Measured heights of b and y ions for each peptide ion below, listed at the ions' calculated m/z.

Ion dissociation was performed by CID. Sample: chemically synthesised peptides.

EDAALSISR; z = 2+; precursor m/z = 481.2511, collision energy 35
175.1190 2 y1+
245.0768 3 b2+
262.1510 26 y2+
288.1792 1 y5++
316.1139 3 b3+
359.2163 2 y7++
375.2350 21 y3+
387.1510 5 b4+
416.7298 1 y8++
462.2671 100 y4+
500.2351 7 b5+
575.3511 39 y5+
587.2672 2 b6+
646.3882 9 y6+
700.3512 1 b7+
717.4254 7 y7+
787.3832 1 b8+
832.4523 1 y8+

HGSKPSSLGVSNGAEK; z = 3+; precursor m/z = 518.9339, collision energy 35
147.1128 1 y1+
174.0999 1 y3++
195.0876 9 b2+
205.6110 1 b4++
254.1373 4 b5++
276.1554 3 y2+
282.1197 3 b3+
297.6534 5 b6++
303.1481 1 y6++
341.1694 6 b7++
347.1925 3 y3+
352.6823 2 y7++
381.1931 2 y8++
397.7114 27 b8++
404.2140 7 y4+
410.2146 8 b4+
426.2221 14 b9++
437.7351 4 y9++
475.7563 18 b10++
481.2511 2 y10++
507.2674 66 b5+
518.2569 1 y5+
519.2723 1 b11++
573.2935 5 y12++
576.2938 10 b12++
594.2994 4 b6+
604.8046 3 b13++
605.2889 61 y6+
637.3409 4 y13++
640.3231 9 b14++
680.8570 6 y14++
681.3315 10 b7+
704.3574 39 y7+
709.3677 58 y15++
761.3788 100 y8+
794.4155 3 b8+
851.4370 2 b9+
874.4629 10 y9+
950.5054 2 b10+
961.4949 6 y10+
1037.5375 1 b11+
1048.5270 2 y11+
1145.5797 5 y12+
1208.6018 1 b13+
1273.6747 1 y13+

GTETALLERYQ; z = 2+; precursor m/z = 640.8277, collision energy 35
288.1190 1 b3+
310.1397 38 y2+
389.1667 3 b4+
411.2294 1 y6++
446.7480 1 y7++
460.2038 16 b5+
466.2408 55 y3+
486.2614 12 b9++
497.2718 1 y8++
561.7931 6 y9++
567.7931 11 b10++
573.2878 27 b6+
595.2834 100 y4+
612.3170 1 y10++
686.3719 42 b7+
708.3675 82 y5+
815.4146 27 b8+
821.4516 69 y6+
892.4887 15 y7+
971.5156 81 b9+
993.5364 9 y8+
1122.5790 1 y9+
1134.5790 68 b10+

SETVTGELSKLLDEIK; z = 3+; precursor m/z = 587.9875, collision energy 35
195.1234 1 y3++
217.0819 8 b2+
260.1969 2 y2+
309.1789 1 y5++
318.1296 2 b3+
389.2395 5 y3+
417.1980 1 b4+
429.7684 1 y7++
473.2844 1 y8++
504.2664 2 y4+
518.2457 1 b5+
529.8264 2 y9++
573.3060 2 b11++
575.2672 1 b6+
617.3505 2 y5+
622.8585 4 y11++
629.8481 1 b12++
673.3823 24 y12++
687.3616 2 b13++
704.3098 1 b7+
722.9165 16 y13++
730.4345 1 y6+
751.8829 1 b14++
773.4404 100 y14++
808.4249 1 b15++
817.3938 1 b8+
837.9617 1 y15++
858.5295 1 y7+
904.4258 1 b9+
945.5615 1 y8+
1032.5208 1 b10+
1058.6456 1 y9+
1145.6049 1 b11+
1258.6890 1 b12+
1373.7158 1 b13+

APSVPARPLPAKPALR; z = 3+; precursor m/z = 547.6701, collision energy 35
169.0972 1 b2+
175.1190 1 y1+
180.1237 1 y3++
228.6501 1 y4++
256.1292 1 b3+
288.2030 1 y2+
292.6976 1 y5++
328.2161 1 y6++
340.1979 1 b7++
355.1976 5 b4+
359.2401 1 y3+
376.7425 1 y7++
388.7243 1 b8++
433.2845 1 y8++
445.2664 1 b9++
452.2504 1 b5+
456.2929 4 y4+
481.8109 1 y9++
493.7927 1 b10++
529.3113 1 b11++
584.3879 1 y5+
593.3588 1 b12++
595.3800 1 y11++
643.9064 100 y12++
655.4250 1 y6+
677.4037 1 b14++
679.3886 1 b7+
693.4406 4 y13++
736.9567 11 y14++
752.4777 1 y7+
776.4413 1 b8+
865.5618 1 y8+
889.5254 1 b9+
962.6146 1 y9+
986.5782 1 b10+
1057.6152 1 b11+
1185.7102 1 b12+

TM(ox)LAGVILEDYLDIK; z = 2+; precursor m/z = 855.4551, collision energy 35
249.0903 3 b2+
260.1969 3 y2+
362.1744 8 b3+
375.2238 9 y3+
433.2115 10 b4+
448.2240 1 y7++
488.3079 7 y4+
490.2330 3 b5+
561.3080 7 y9++
589.3014 25 b6+
610.8423 1 y10++
639.3530 2 y11++
651.3712 9 y5+
702.3855 26 b7+
731.4136 3 y13++
766.3981 20 y6+
815.4695 20 b8+
895.4407 39 y7+
944.5121 10 b9+
1008.5248 65 y8+
1059.5391 7 b10+
1121.6089 100 y9+
1220.6772 12 y10+
1222.6024 6 b11+
1277.6987 48 y11+
1335.6865 12 b12+
1348.7358 21 y12+
1450.7134 13 b13+
1461.8199 21 y13+
1563.7975 8 b14+

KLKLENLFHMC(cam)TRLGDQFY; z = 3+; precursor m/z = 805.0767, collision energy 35
242.1863 4 b2+
329.1496 8 y2+
370.2813 5 b3+
420.2711 2 b7++
457.2082 7 y3+
483.3653 4 b4+
500.2484 4 y8++
562.3348 27 b9++
572.2351 4 y4+
580.2637 4 y9++
612.4079 12 b5+
627.8550 15 b10++
629.2566 4 y5+
707.8703 9 b11++
714.3134 100 y11++
726.4509 13 b6+
742.3406 11 y6+
758.3942 11 b12++
836.4447 15 b13++
839.5349 10 b7+
844.3896 6 y13++
892.9868 16 b14++
898.4418 12 y7+
901.4111 13 y14++
921.4975 10 b15++
965.9324 31 y15++
979.0109 72 b16++
986.6033 21 b8+
999.4894 11 y8+
1022.4744 60 y16++
1043.0403 67 b17++
1086.5219 88 y17++
1116.5745 48 b18++
1123.6622 11 b9+
1143.0640 72 y18++
1159.5200 27 y9+
1254.7028 4 b10+
1290.5605 27 y10+
1414.7334 1 b11+
1427.6195 8 y11+
1515.7810 1 b12+
1574.6879 1 y12+
1687.7720 1 y13+
1801.8148 1 y14+

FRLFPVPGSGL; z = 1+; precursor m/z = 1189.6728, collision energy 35
333.1768 3 y4+
417.2609 4 b3+
430.2296 100 y5+
529.2980 5 y6+
564.3293 11 b4+
626.3508 20 y7+
661.3820 4 b5+
760.4504 39 b6+
773.4192 16 y8+
886.5033 2 y9+
914.5247 5 b8+
1001.5567 15 b9+
1042.6044 14 y10+
1058.5781 47 b10+

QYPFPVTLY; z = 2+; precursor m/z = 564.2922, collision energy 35
182.0812 13 y1+
292.1292 2 b2+
295.1652 10 y2+
389.1819 1 b3+
396.2129 8 y3+
495.2813 4 y4+
536.2504 100 b4+
592.3341 10 y5+
633.3031 1 b5+
732.3715 11 b6+
739.4025 1 y6+
833.4192 14 b7+
836.4553 2 y7+
946.5033 22 b8+
999.5186 1 y8+

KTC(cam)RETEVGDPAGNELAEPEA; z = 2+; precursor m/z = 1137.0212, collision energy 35
316.1503 1 y3+
390.1806 1 b3+
445.1929 1 y4+
516.2300 1 y5+
546.2817 1 b4+
588.7693 1 b10++
629.3141 1 y6+
637.2957 1 b11++
672.8143 1 b12++
675.3243 1 b5+
701.3250 1 b13++
758.3464 2 b14++
758.3567 2 y7+
776.3719 2 b6+
822.8677 2 b15++
872.3996 4 y8+
879.4098 4 b16++
905.4146 9 b7+
914.9283 10 b17++
929.4211 2 y9+
942.4345 1 y18++
979.4496 56 b18++
1000.4582 1 y10+
1004.4830 10 b8+
1022.4498 1 y19++
1027.9761 2 b19++
1061.5044 3 b9+
1092.4973 16 b20++
1097.5110 54 y11+
1176.5314 100 b10+
1212.5378 1 y12+
1269.5593 4 y13+
1273.5841 1 b11+
1344.6212 5 b12+
1368.6278 2 y14+
1401.6427 2 b13+
1497.6704 1 y15+
1515.6857 2 b14+
1598.7180 1 y16+
1644.7283 3 b15+
1727.7606 1 y17+
1757.8123 2 b16+
1828.8494 3 b17+
1883.8617 1 y18+
1957.8920 8 b18+

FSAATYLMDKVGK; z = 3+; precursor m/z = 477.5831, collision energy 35
147.1128 1 y1+
152.1050 1 y3++
204.1343 1 y2+
216.1525 1 y4++
235.1077 11 b2+
273.6659 1 y5++
303.2027 1 y3+
306.1448 1 b3+
339.1862 1 y6++
377.1819 1 b4+
395.7282 1 y7++
431.2976 2 y4+
527.7837 6 y9++
546.3246 2 y5+
563.3022 18 y10++
564.7733 3 b10++
598.8208 100 y11++
614.3076 1 b11++
641.2930 1 b6+
642.3369 53 y12++
642.8183 53 b12++
677.3651 5 y6+
754.3770 1 b7+
790.4492 1 y7+
885.4175 1 b8+
953.5125 1 y8+
1000.4445 1 b9+
1054.5602 1 y9+
1128.5394 1 b10+

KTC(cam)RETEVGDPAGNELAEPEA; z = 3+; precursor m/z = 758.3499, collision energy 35
219.0975 1 y2+
230.1499 1 b2+
316.1503 14 y3+
338.1658 1 b5++
445.1929 2 y4+
453.2109 1 b7++
502.7451 2 b8++
516.2300 1 y5+
531.2559 1 b9++
546.2817 1 b4+
588.7693 5 b10++
629.3141 1 y6+
672.8143 2 b12++
675.3243 1 b5+
701.3250 1 b13++
822.8677 3 b15++
872.3996 1 y8+
879.4098 7 b16++
905.4146 1 b7+
914.9283 12 b17++
929.4211 1 y9+
942.4345 1 y18++
979.4496 100 b18++
1004.4830 1 b8+
1022.4498 1 y19++
1027.9761 2 b19++
1061.5044 1 b9+
1072.9736 6 y20++
1097.5110 2 y11+
1176.5314 1 b10+
1212.5378 1 y12+
1269.5593 1 y13+
1273.5841 1 b11+
1368.6278 1 y14+
1401.6427 1 b13+
1598.7180 1 y16+

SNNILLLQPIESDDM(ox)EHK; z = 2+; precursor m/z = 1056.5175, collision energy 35
413.2143 1 y3+
429.2092 6 b4+
542.2933 9 b5+
560.2348 8 y9++
560.2497 8 y4+
655.3774 25 b6+
675.2767 8 y5+
729.3325 7 y12++
768.4614 21 b7+
790.3036 3 y6+
842.4166 5 y14++
877.3356 12 y7+
896.5200 20 b8+
983.4648 23 b17++
993.5728 34 b9+
1006.3782 22 y8+
1106.6569 2 b10+
1216.5150 100 y10+
1235.6995 1 b11+
1322.7314 3 b12+
1344.5736 15 y11+
1437.7584 4 b13+
1457.6577 26 y12+
1552.7853 6 b14+
1570.7417 14 y13+
1683.8258 6 y14+

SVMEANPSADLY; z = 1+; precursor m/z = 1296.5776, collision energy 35
410.1922 1 y3+
447.1908 1 b4+
481.2293 1 y4+
518.2279 2 b5+
568.2613 1 y5+
632.2708 9 b6+
665.3141 86 y6+
729.3236 3 b7+
779.3570 20 y7+
816.3557 9 b8+
850.3941 5 y8+
887.3928 27 b9+
979.4367 4 y9+
1002.4197 28 b10+
1110.4772 15 y10+
1115.5038 100 b11+
1209.5457 1 y11+